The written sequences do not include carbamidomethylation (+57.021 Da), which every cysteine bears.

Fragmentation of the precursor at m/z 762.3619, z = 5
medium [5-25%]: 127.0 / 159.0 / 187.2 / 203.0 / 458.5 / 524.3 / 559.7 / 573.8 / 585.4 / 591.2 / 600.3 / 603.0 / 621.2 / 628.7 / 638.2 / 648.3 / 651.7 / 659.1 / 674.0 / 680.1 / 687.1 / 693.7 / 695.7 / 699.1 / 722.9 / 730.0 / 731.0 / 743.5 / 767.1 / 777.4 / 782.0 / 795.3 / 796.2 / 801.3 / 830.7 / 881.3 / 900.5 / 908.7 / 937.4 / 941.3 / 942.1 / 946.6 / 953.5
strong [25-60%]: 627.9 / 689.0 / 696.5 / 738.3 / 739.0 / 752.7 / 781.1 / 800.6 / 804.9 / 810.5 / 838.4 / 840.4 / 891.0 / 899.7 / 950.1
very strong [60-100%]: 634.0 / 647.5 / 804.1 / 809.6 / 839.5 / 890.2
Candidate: TGTQEPGRHTVEPIGGPTTLTAMVGDNHDYRGEWGA (0.99)
Modifications: none | Formula: C162H247N49O56S | Precursor mass error: +0.6 ppm | Explained intensity: 41% | Cleavages seen: 10 of 35 | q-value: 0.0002 | Precursor neutral mass: 3806.773 Da | Order not fixed by the main ion series: T1-E12, P13-I14, P17-T18, T19-L20, T21-A22, M23-V24, G25-H28, Y30-A36
Peak identities: 647.5 [b12^2], 689.0 [y12^2], 752.7 [b14^2], 781.1 [b15^2], 804.1 [y14^2], 809.6 [b16^2], 838.4 [y7], 839.5 [y15^2 or y24^3], 890.2 [y16^2], 899.7 [b18-H2O^2], 908.7 [b18^2], 950.1 [b19-H2O^2], 953.5 [y8]

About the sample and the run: The study covers Rhizobium sp. Leaf68 and Sphingomonas sp. Leaf257. Proteolysis was carried out with trypsin. The peptide ions were fragmented by HCD; the mass spectrometer was Orbitrap Fusion. Low-resolution MS/MS; allow 0.5 m/z on fragment masses.